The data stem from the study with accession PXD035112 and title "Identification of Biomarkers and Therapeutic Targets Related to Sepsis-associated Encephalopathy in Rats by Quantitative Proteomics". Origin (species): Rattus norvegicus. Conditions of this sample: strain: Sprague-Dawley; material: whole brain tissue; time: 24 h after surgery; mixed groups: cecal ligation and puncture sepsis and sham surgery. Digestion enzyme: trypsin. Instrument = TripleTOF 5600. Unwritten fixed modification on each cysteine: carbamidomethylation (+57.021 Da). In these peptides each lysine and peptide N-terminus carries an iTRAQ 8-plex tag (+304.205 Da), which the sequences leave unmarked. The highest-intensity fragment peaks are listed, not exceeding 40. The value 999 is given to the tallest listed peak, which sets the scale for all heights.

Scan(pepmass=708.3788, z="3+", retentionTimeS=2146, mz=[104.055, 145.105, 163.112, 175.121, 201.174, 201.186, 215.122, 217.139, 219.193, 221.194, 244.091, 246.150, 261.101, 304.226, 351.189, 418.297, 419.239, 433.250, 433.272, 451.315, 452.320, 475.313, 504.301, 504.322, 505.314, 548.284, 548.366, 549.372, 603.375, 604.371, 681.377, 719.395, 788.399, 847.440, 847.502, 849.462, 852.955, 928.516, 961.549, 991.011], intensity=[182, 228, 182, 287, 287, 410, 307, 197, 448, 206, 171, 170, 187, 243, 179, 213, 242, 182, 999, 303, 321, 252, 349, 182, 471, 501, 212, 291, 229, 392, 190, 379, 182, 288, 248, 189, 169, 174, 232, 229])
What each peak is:
* 175.121 = y1
* 433.272 = b2
* 504.301 = b3
Proposed sequence: GAAGSSLVRECQNVQSR, 60%
Neutral mass: 2122.115 Da